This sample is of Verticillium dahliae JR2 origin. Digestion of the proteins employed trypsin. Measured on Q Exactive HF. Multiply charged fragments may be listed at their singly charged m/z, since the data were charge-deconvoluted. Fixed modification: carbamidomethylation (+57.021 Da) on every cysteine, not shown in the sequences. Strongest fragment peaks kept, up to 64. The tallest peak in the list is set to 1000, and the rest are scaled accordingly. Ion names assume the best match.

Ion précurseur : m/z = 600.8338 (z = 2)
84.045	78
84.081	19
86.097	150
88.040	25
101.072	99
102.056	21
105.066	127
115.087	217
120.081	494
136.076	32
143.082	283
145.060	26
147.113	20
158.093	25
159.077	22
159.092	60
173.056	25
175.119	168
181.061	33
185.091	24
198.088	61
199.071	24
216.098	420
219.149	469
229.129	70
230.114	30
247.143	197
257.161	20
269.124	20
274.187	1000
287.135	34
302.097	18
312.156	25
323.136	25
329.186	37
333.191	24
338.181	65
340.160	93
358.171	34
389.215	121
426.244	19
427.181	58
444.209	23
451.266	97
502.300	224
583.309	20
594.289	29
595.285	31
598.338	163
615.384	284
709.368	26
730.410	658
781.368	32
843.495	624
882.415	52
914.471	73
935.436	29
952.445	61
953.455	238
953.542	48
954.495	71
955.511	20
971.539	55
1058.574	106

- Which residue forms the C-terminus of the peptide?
  Arginine (R)

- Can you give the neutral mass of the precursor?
  The calculation (m/z − 1.00728) × 2 returns 1199.653 Da.

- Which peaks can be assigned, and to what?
  175.12 y(1) +R; 274.19 y(2) +V; 389.22 y(3) +D; 502.30 y(4) +I; 615.38 y(5) +I; 730.41 y(6) +D; 843.50 y(7) +L; 143.08 b(2) +AA; 230.11 b(3) +S; 358.17 b(4) +Q; 158.09 y(1)-NH3; 257.16 y(2)-NH3; 953.54 y(8)-H2O; 340.16 b(4)-H2O; 115.09 a(2); 159.08 internal AS; 198.09 internal SQ-H2O; 216.10 internal SQ; 269.12 internal ASQ-H2O; 287.14 internal ASQ; 444.21 internal SQLD; 84.05 imm(Q-NH3); 86.10 imm(L/I); 88.04 imm(D); 101.07 imm(Q)

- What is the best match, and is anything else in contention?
  AASQLDIIDVR [0.99]

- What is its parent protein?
  DUF323 domain-containing protein (VDGE_10242, A0A444S2N3), residues 21 to 31; the same sequence is also encoded elsewhere (other genes: 1).

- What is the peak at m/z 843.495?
  The m/z 843.495 peak is y(7), meaning the last 7 residues (LDIIDVR), charge 1+.

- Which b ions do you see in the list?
  b2, b3 and b4.

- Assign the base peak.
  The signal at m/z 274.187 corresponds to y(2), namely the last 2 residues (VR), charge 1+.